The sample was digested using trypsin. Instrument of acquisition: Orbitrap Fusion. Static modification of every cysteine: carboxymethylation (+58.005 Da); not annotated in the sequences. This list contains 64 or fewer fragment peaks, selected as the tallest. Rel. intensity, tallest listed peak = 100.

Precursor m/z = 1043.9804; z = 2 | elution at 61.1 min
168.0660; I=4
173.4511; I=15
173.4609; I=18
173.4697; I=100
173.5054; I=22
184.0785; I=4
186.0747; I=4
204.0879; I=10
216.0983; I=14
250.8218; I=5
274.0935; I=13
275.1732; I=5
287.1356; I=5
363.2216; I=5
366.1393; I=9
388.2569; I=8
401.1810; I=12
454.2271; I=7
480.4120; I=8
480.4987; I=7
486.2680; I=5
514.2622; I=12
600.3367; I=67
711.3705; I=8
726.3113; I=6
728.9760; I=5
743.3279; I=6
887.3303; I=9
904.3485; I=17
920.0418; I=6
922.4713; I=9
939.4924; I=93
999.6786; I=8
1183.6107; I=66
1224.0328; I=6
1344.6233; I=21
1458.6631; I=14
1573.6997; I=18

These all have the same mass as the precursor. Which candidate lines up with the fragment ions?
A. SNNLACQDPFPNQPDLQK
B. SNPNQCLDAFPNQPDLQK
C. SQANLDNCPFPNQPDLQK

(C)
Matches among the b and y ions: 6 for A, 4 for B and 14 for C.

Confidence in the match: near certain, 99%
Identified fragments: {"216.0983": "b2", "275.1732": "y2", "287.1356": "b3", "388.2569": "y3", "401.1810": "b4", "454.2271": "int. QPDL", "486.2680": "a5", "514.2622": "b5", "600.3367": "y5", "711.3705": "y6-17", "726.3113": "b7-17", "743.3279": "b7", "887.3303": "b8-17", "904.3485": "b8", "922.4713": "y8-17", "939.4924": "y8", "1183.6107": "y10", "1344.6233": "y11", "1458.6631": "y12", "1573.6997": "y13"}